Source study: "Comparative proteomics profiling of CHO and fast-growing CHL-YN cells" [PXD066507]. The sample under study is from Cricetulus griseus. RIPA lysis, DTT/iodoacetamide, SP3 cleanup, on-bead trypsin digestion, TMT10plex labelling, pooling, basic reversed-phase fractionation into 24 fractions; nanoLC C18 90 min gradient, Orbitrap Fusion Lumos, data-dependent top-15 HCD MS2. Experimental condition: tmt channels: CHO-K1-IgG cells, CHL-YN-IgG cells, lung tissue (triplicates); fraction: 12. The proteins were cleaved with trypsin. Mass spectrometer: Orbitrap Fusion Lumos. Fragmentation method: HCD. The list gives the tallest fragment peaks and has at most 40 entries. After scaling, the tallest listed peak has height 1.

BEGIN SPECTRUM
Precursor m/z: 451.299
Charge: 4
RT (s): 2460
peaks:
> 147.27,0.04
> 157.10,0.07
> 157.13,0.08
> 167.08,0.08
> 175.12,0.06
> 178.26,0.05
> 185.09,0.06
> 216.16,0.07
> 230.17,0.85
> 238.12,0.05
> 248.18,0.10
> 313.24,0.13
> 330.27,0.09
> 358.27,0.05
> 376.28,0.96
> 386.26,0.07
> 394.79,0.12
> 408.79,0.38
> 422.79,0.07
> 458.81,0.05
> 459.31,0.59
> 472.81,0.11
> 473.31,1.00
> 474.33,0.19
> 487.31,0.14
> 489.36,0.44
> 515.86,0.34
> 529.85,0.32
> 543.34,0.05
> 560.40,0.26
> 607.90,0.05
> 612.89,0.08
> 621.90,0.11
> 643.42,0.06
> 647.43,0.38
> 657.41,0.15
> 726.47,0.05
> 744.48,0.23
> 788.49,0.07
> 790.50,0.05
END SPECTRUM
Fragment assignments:
| m/z | ion |
|---|---|
| 376.28 | y1 +K(tmt) |
| 489.36 | y2 +L |
| 560.40 | y3 +A |
| 647.43 | y4 +S |
| 744.48 | y5 +P |
| 459.31 | b2 +TK(tmt) |
| 408.79 | b3(2+) +K(tmt) |
| 473.31 | b4(2+) +E |
| 529.85 | b5(2+) +L |
| 621.90 | b7(2+) +PS |
| 657.41 | b8(2+) +A |
| 358.27 | y1-H2O |
| 726.47 | y5-H2O |
| 612.89 | b7-H2O(2+) |
| 157.10 | int PS-CO |
| 167.08 | int PS-H2O |
| 185.09 | int PS |
| 487.31 | int K(tmt)E |
| 230.17 | intact tag |
Best hit: TK(tmt)K(tmt)ELPSALK(tmt)
Match confidence: 99%
Runners-up: none found
Modifications: a TMT 6/10/11-plex tag on K2, a TMT 6/10/11-plex tag on K3 and a TMT 6/10/11-plex tag on K10
Theoretical neutral mass: 1801.1646 Da
Matched intensity: 76%
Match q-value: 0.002
Residues whose order the peaks leave open: T1-K2